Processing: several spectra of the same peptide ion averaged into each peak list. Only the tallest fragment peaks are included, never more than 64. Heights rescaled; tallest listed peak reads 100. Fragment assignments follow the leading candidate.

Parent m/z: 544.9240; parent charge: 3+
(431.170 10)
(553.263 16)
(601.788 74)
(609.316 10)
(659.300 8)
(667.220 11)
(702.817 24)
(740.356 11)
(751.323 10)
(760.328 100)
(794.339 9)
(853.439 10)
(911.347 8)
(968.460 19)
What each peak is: 760.33: y13^2; 601.79: y10^2; 702.82: y12^2; 968.46: y8; 553.26: y9^2; 740.36: y6; 431.17: b4; 853.44: y7; 609.32: y5; 751.32: y13-H2O^2; 659.30: y11^2
Best candidate: IN(+0.98)SDPHDIMAEVYK
Confidence: 99%
Modifications: deamidation on N2 | Calculated mass: 1631.7501 Da | Share of listed intensity explained: 91% | Bond coverage: 9 of 13 | Order not fixed by the main ion series: A10-K14

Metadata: Sample origin: Zea mays. Method used for fragmentation: CID.